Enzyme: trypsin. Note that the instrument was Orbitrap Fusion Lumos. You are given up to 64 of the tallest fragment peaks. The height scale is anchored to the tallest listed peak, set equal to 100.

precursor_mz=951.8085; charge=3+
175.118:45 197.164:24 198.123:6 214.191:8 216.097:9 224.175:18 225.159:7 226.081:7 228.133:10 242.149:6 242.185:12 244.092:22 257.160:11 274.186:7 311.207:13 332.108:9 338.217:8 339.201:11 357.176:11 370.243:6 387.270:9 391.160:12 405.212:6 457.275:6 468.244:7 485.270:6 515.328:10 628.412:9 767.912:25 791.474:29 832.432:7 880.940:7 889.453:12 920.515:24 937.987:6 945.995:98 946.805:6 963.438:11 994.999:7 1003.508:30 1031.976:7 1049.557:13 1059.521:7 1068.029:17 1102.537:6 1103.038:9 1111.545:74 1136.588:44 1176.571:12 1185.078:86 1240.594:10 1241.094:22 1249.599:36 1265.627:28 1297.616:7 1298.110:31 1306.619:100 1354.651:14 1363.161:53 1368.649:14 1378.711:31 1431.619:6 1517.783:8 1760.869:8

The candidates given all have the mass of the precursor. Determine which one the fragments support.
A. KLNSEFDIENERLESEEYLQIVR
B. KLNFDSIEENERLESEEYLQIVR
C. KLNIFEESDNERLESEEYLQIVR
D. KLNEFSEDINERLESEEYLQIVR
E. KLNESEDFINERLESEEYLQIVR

The peptide is KLNEFSEDINERLESEEYLQIVR (D).

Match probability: 99%
Fragment annotation:
* 175.118 = y1
* 274.186 = y2
* 387.270 = y3
* 515.328 = y4
* 628.412 = y5
* 791.474 = y6
* 920.515 = y7
* 1049.557 = y8
* 1136.588 = y9
* 1265.627 = y10
* 1378.711 = y11
* 767.912 = y12^2
* 832.432 = y13^2
* 889.453 = y14^2
* 945.995 = y15^2
* 1003.508 = y16^2
* 1068.029 = y17^2
* 1111.545 = y18^2
* 1185.078 = y19^2
* 1249.599 = y20^2
* 1306.619 = y21^2
* 1363.161 = y22^2
* 242.185 = b2
* 485.270 = b4
* 963.438 = b8
* 1031.976 = b17^2
* 257.160 = y2-NH3
* 370.243 = y3-NH3
* 1517.783 = y12-NH3
* 1760.869 = y14-NH3
* 880.940 = y14-NH3^2
* 994.999 = y16-NH3^2
* 1059.521 = y17-NH3^2
* 1102.537 = y18-H2O^2
* 1103.038 = y18-NH3^2
* 1176.571 = y19-NH3^2
* 1240.594 = y20-H2O^2
* 1241.094 = y20-NH3^2
* 1297.616 = y21-H2O^2
* 1298.110 = y21-NH3^2
* 1354.651 = y22-NH3^2
* 224.175 = b2-H2O
* 225.159 = b2-NH3
* 338.217 = b3-H2O
* 339.201 = b3-NH3
* 468.244 = b4-NH3
* 214.191 = a2
* 457.275 = a4
* 216.097 = internal-NE-CO
* 226.081 = internal-NE-H2O
* 228.133 = internal-LN
* 242.149 = internal-LQ
* 244.092 = internal-NE
* 332.108 = internal-SED
* 357.176 = internal-LNE
* 391.160 = internal-NEF
* 405.212 = internal-YLQ